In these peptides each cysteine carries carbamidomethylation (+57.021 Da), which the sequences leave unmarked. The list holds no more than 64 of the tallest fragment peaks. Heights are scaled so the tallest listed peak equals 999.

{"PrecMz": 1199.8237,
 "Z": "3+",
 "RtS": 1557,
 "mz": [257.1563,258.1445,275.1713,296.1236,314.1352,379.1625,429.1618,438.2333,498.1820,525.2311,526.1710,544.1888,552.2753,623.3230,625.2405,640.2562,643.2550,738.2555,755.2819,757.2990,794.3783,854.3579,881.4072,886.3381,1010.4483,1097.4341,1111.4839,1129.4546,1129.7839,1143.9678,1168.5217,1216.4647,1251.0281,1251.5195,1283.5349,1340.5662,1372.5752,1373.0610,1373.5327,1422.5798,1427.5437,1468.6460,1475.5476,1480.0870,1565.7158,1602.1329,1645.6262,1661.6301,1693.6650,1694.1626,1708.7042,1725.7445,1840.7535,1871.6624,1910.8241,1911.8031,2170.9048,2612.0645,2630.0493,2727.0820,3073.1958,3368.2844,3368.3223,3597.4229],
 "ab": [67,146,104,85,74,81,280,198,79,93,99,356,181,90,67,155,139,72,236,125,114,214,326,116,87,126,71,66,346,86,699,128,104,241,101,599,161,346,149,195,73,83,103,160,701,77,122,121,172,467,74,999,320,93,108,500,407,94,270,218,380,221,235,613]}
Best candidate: PNPSEDDVNETNDCVADCPKGDGTESGNANYQK
Reliability: firm
Modified residues: only the fixed ones
Elemental formula: C142H217N43O63S2
Calculated monoisotopic mass: 3596.4540 Da
Intensity explained: 75%
Backbone bonds with an ion: 24 of 32
Protein's organism: Sordaria macrospora
Residues whose order the peaks leave open: P1-N2, P3-E5, T11-D13, C14-V15, G27-N28, Q32-K33
Annotation: y2 275.17, y3 438.23, y4 552.28, y5 623.32, y7 794.38, y8 881.41, y9 1010.45, y10 1111.48, y11 1168.52, y12 1283.53, y13 1340.57, y14 1468.65, y15 1565.72, y16 1725.74, y17 1840.75, y18 1911.80, y20 2170.90, y23^2+ 1251.03, y24 2630.05, y25^2+ 1372.58, y28 3073.20, y31^2+ 1693.67, b5 525.23, b6 640.26, b7 755.28, b8 854.36, b10 1097.43, b13 1427.54, b20^2+ 1129.45, y2-17 258.14, y16-17 1708.70, y24-18 2612.06, y25-17 2727.08, y31-18 3368.32, b4-17 379.16, b7-17 738.26, internal PSE-18 296.12, internal PSE 314.14, internal PSED 429.16, internal PSEDD 544.19, internal PSEDDV 643.26, y23^2+ isotope 1251.52, y31^2+ isotope 1694.16

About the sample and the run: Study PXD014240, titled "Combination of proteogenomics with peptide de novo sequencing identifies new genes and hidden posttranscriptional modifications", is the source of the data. This one is from Sordaria macrospora. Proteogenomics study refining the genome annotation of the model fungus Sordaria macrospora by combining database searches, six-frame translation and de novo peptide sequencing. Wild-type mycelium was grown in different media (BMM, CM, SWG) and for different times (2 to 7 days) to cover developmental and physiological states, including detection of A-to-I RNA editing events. Proteins were subjected to digestion with trypsin.